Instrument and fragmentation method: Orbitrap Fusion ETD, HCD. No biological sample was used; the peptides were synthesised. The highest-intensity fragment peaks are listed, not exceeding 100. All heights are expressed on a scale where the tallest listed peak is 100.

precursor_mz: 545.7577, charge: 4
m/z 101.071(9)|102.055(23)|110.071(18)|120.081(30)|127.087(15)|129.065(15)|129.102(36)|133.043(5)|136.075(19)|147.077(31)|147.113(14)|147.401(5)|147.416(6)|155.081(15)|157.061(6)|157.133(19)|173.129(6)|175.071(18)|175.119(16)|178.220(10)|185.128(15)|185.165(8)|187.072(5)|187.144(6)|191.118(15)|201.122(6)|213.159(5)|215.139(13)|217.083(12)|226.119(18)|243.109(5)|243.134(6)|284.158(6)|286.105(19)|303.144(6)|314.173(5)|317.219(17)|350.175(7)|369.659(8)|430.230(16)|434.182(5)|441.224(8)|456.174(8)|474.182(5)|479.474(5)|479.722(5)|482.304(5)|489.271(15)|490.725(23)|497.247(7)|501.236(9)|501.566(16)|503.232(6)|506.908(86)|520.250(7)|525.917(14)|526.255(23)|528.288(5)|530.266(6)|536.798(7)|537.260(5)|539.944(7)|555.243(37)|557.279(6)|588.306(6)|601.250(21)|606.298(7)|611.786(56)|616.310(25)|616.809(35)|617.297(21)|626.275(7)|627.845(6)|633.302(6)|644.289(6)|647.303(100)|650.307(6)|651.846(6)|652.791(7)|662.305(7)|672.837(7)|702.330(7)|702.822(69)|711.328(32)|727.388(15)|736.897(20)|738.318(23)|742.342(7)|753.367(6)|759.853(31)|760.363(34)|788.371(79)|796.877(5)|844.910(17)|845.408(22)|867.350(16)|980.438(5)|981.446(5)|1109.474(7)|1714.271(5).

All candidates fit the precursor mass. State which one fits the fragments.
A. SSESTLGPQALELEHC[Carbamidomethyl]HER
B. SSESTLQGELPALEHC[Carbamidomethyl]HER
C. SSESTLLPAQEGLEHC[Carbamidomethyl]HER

Option A. The b and y ion matches total 21 for A, 15 for B and 14 for C.

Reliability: 99%
Ions assigned:
imm Q 101.07
imm E 102.06
imm H 110.07
int GP-CO 127.09
imm C(cam) 133.04
a2 147.08
int GP 155.08
b2-H2O 157.06
int AL-CO 157.13
b2 175.07
y1 175.12
int AL 185.13
int TL-CO 187.14
int TL 215.14
int SE 217.08
int PQ 226.12
int LE 243.13
b3-H2O 286.11
int ALE 314.17
y5++ 369.66
y6++ 434.18
y3 441.22
b5-H2O 474.18
y7++ 490.73
y12+++ 506.91
y13+++ 525.92
y13+++ 13C 526.26
y8++ 555.24
y4 601.25
y9++ 611.79
b7-H2O 644.29
y10++ 647.30
b7 662.31
y11-H2O++ 702.33
y11-NH3++ 702.82
y11++ 711.33
y5 738.32
y12++ 759.85
y12++ 13C 760.36
y13++ 788.37
y14++ 844.91
y14++ 13C 845.41
y6 867.35
y7 980.44
y7 13C 981.45
y8 1109.47